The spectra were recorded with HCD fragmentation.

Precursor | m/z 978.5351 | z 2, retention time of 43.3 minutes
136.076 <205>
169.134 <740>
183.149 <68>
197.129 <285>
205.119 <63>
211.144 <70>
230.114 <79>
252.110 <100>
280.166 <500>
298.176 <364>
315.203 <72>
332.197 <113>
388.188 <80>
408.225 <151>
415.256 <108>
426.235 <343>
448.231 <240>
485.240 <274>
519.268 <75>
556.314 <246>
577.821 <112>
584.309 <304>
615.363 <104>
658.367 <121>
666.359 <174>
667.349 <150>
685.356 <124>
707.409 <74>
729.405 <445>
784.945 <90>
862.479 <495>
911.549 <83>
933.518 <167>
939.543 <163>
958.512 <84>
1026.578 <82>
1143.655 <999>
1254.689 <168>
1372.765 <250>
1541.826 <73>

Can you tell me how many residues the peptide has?
Length: 18 residues.

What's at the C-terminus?
V, valine.

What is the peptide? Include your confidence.
[-17.0265]-QIYPVTQPLAPVHNPISV
Est. probability: 0.99
Other possibilities: none

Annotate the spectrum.
136.076 is immonium Y, 183.149 is internal PL-CO, 197.129 is a(2), 205.119 is y(2), 211.144 is internal PL, 230.114 is internal TQ, 252.110 is internal HN, 280.166 is internal PVT-H2O, 298.176 is internal PVT, 388.188 is b(3), 415.256 is y(4), 426.235 is internal PVTQ, 448.231 is internal PVHN, 485.240 is b(4), 556.314 is a(5), 584.309 is b(5), 615.363 is internal PLAPVH, 658.367 is internal PVHNPI, 666.359 is y(6), 667.349 is b(6)-H2O, 685.356 is b(6), 784.945 is y(15)²⁺, 862.479 is y(8), 933.518 is y(9), 1143.655 is y(11), 1254.689 is y(12)-NH3, 1372.765 is y(13), 1541.826 is b(14)

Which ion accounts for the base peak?
Assignment for m/z 1143.655: y(11), i.e. the last 11 residues (PLAPVHNPISV), charge 1+.

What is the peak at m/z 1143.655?
The peak at m/z 1143.655 comes from y(11), that is, the last 11 residues (PLAPVHNPISV), charge 1+.

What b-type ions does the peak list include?
b3, b4, b5, b6 and b14.